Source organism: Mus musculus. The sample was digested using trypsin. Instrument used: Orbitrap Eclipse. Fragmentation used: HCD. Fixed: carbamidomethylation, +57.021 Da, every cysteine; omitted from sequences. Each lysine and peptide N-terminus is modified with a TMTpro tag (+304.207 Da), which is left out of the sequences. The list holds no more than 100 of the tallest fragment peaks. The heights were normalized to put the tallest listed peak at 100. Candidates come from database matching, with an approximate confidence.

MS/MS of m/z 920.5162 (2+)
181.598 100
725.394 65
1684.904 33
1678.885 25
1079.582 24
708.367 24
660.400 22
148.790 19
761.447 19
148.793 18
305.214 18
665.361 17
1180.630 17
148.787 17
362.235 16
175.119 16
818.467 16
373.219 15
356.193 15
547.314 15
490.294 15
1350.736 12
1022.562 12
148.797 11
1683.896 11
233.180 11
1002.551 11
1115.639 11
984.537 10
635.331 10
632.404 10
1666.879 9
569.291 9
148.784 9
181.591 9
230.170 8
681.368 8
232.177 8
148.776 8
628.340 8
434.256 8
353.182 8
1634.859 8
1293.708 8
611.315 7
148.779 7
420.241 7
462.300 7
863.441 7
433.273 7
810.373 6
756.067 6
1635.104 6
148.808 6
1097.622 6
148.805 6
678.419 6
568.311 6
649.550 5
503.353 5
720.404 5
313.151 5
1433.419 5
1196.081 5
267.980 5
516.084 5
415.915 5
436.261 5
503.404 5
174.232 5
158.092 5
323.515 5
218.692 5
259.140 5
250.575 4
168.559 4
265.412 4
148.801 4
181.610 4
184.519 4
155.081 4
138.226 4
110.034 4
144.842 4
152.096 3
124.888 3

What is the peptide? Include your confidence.
GQGLTGPSLPPGTPTR - almost certain

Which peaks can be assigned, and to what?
[(158.092, "y1-NH3"), (175.119, "y1"), (259.140, "y2-NH3"), (305.214, "tag ion"), (353.182, "PPGT internal"), (356.193, "y3-NH3"), (362.235, "b1"), (373.219, "y3"), (462.300, "a2"), (490.294, "b2"), (547.314, "b3"), (611.315, "y6-NH3"), (628.340, "y6"), (632.404, "a4"), (660.400, "b4"), (708.367, "y7-NH3"), (725.394, "y7"), (761.447, "b5"), (818.467, "b6"), (984.537, "b8-H2O"), (1002.551, "b8"), (1022.562, "y10"), (1079.582, "y11"), (1097.622, "b9-H2O"), (1115.639, "b9"), (1180.630, "y12"), (1293.708, "y13"), (1350.736, "y14")]

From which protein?
Peroxisomal bifunctional enzyme (Ehhadh, Q9DBM2), residues 531 to 546.

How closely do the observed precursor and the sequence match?
That is an error of +0.2 ppm, since the calculated m/z is 920.5160.

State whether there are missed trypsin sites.
No site was missed.